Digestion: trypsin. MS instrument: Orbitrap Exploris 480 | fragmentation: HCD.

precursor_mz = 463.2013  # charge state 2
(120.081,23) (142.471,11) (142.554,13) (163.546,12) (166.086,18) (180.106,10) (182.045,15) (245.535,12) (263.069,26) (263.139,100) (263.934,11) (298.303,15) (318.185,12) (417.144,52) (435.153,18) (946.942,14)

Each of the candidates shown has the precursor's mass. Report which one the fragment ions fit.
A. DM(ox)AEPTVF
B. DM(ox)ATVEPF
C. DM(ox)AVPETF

B (DM(ox)ATVEPF). Matched b and y ions stand at 2 for A, 4 for B and 2 for C.

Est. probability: 99%
What each peak is: 263.139 y2, 417.144 b4-18, 263.069 b2, 120.081 imm F, 166.086 y1, 435.153 b4